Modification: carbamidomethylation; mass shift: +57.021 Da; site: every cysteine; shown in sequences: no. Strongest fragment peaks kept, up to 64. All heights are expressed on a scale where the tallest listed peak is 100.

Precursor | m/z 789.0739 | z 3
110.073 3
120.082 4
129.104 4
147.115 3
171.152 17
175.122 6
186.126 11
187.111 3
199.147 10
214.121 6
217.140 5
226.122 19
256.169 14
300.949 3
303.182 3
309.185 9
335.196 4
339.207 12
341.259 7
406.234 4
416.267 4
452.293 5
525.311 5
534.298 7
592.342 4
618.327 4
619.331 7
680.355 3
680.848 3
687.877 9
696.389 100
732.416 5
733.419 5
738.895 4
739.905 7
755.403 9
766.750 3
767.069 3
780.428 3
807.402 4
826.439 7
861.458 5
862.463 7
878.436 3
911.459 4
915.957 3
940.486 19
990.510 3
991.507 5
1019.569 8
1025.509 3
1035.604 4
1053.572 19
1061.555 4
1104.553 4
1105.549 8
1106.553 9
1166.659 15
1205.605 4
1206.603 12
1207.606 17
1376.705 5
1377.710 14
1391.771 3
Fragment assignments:
175.122: y1 +R
807.402: y7
878.436: y8 +A
217.140: a2
110.073: immonium H
120.082: immonium F
Top hit: MLDLQRPIYQQTAAYGHFGR (0.60); or RGTSRFVGYPISEYLTNYNK (0.05)
Measured neutral mass: 2364.200 Da

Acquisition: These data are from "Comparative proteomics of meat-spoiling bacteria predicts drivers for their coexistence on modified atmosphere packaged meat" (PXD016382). Experimental condition: material: bacterial cells; medium: meat simulation medium; time: exponential growth phase. The peptides result from digestion with trypsin. The mass spectrometer used was Q Exactive HF-X, with HCD as the fragmentation method.